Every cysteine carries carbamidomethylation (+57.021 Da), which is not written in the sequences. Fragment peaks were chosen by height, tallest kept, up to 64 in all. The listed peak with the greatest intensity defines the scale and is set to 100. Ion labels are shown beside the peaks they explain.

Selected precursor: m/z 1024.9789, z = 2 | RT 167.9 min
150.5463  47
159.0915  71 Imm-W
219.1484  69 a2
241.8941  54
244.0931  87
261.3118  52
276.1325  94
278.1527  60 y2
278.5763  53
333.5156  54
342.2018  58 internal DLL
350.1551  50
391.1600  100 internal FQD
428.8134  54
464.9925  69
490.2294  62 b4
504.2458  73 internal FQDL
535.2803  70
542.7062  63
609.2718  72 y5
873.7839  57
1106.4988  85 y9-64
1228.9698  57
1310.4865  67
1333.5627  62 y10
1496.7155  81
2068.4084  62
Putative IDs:
* VFQDLLYLM(ox)DWMAEMK 90%
Mods: oxidation on M9 | Calculated monoisotopic mass: 2047.9457 Da | Precursor error: -1.2 ppm | Share of listed intensity explained: 40% | Bond coverage: 4 of 15 | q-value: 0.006 | Protein match: Spectrin beta chain (Sptbn2, Q68FG2) | Protein's organism: Mus musculus | Stretches of unproven order: V1-D4, Y7-W11, M12-E14, M15-K16

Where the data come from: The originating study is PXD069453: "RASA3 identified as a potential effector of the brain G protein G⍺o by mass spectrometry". The sample under study is from Mus musculus. Sample details: material: whole brain lysate immunoprecipitate; treatment: control IgG IP; extract: gel plug in-gel tryptic digest. The protein sample was treated with trypsin for digestion. These are HCD spectra acquired on Q Exactive Plus.